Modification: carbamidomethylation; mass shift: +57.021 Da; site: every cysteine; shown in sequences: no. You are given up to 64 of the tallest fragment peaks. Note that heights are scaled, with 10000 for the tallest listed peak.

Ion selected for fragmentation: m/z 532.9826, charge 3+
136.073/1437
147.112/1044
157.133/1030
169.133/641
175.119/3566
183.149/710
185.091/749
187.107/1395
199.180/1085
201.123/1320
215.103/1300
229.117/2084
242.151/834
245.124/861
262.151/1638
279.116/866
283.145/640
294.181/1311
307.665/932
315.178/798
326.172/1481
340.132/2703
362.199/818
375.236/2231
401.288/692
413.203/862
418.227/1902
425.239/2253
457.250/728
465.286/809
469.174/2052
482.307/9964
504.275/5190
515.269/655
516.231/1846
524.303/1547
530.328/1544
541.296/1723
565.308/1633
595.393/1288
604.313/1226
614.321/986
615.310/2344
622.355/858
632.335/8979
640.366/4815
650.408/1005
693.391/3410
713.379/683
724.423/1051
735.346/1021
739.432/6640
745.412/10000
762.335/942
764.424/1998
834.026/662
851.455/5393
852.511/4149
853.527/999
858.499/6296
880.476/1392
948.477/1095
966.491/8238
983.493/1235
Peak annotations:
175.119: y(1)
262.151: y(2)
375.236: y(3)
504.275: y(4)
632.335: y(5)
745.412: y(6)
858.499: y(7)
541.296: b(5)
640.366: b(6)
739.432: b(7)
852.511: b(8)
245.124: y(2)-17
614.321: y(5)-18
615.310: y(5)-17
307.665: y(5)-18^2
622.355: b(6)-18
185.091: int. SP
187.107: int. DV-28
201.123: int. IS
215.103: int. DV
229.117: int. LD
242.151: int. LQ
326.172: int. PLD
413.203: int. SPLD
425.239: int. PLDV
524.303: int. PLDVV
Likeliest peptide: KSPLDVVLLQEISR (99%)
PTMs: none
Elemental formula: C71H125N19O22
Explained intensity: 53%
Source protein: AAA+ ATPase domain-containing protein (g.17848, A0A1B6FB23)
Protein positions: 1835-1848
Observed mass: 1595.926 Da
Order taken from the database: K1-D5

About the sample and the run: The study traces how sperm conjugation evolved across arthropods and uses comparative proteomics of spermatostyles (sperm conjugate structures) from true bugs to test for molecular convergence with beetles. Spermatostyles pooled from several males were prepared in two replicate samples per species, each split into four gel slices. Sample details: organism: Cuerna striata; material: spermatostyles (pooled from several males); extract: SDS-PAGE gel slice, in-gel tryptic digest; fraction: gel slice 2. The digestion used trypsin. Acquired on Orbitrap Fusion Lumos.